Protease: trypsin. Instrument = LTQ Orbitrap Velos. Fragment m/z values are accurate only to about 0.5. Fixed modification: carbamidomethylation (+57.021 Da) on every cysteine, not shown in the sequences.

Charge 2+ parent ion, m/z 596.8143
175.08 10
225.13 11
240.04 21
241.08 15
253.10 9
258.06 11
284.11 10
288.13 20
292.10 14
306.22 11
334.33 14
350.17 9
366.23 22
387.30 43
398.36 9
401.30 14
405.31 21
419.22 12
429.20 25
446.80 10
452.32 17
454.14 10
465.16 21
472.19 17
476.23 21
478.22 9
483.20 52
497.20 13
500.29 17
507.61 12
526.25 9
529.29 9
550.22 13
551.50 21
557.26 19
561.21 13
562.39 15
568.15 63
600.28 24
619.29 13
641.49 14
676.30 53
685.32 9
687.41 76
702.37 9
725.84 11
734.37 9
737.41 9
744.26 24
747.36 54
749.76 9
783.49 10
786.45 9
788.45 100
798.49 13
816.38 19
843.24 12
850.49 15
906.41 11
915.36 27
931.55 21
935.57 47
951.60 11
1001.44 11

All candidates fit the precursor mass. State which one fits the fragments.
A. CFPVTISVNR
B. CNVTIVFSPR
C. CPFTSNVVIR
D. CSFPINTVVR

Best fit: C
Matched fragment ions of the b and y series: 3 for A, 2 for B, 9 for C and 2 for D.

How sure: almost certain, 99%
Ion assignments:
y1: 175.08
b2-H2O: 240.04
b2: 258.06
y2: 288.13
y3: 387.30
a4: 478.22
y5: 600.28
y6: 687.41
y7: 788.45
y8: 935.57
b9-NH3: 1001.44